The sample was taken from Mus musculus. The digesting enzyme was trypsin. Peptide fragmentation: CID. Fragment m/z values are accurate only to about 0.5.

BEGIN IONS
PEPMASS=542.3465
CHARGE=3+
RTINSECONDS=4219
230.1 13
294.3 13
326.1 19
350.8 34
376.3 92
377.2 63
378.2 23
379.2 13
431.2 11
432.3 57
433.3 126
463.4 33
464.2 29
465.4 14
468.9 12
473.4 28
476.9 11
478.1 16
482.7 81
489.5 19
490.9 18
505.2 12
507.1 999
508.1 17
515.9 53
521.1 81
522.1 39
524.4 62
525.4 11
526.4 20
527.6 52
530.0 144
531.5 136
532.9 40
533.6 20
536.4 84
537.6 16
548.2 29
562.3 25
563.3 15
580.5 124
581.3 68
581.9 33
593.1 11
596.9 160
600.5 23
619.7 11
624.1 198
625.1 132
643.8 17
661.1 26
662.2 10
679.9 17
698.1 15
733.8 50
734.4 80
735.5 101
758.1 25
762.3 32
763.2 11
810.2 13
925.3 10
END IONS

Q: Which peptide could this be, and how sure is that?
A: (tmt)-K(tmt)LYTLDGK(tmt), probability 99%

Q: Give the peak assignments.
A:
y1 376.3
y2 433.3
y3 548.2
y5 762.3
y6^2 463.4
b2^2 350.8
b3^2 432.3
b4^2 482.7
b6^2 596.9
precursor-18^3 536.4
y5 iso1 763.2

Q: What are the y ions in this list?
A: y1, y2, y3, y5 and y6.